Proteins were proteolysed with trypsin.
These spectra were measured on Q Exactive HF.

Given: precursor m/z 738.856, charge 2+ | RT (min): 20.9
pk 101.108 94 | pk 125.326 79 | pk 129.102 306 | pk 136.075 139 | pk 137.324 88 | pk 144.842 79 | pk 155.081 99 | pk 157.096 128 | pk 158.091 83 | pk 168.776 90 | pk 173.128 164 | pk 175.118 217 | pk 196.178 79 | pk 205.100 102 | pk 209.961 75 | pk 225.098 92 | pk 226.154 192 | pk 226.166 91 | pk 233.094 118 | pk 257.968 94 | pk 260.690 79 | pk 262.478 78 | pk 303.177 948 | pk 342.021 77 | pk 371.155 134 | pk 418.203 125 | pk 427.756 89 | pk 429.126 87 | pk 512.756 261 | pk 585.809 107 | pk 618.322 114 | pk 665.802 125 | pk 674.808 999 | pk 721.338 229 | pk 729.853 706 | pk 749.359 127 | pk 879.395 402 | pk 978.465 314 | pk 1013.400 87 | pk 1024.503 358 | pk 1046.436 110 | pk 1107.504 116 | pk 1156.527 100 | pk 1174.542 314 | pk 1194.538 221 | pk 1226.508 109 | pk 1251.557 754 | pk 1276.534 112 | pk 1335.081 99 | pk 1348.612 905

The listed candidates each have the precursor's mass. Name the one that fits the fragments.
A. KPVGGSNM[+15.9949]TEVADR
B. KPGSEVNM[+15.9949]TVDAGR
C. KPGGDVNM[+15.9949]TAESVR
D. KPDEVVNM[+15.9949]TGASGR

B fits best.

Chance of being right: 99%
Fragment matches:
* 175.12 = y1
* 303.18 = y3
* 418.20 = y4
* 618.32 = y6
* 879.40 = y8
* 978.47 = y9
* 1107.50 = y10
* 1194.54 = y11
* 1251.56 = y12
* 1348.61 = y13
* 674.81 = y13^2+
* 226.15 = b2
* 1174.54 = b11
* 158.09 = y1-NH3
* 665.80 = y13-H2O^2+
* 1156.53 = b11-H2O
* 101.11 = a1
* 729.85 = prec-H2O^2+
* 155.08 = int. PG
* 371.16 = int. PGSE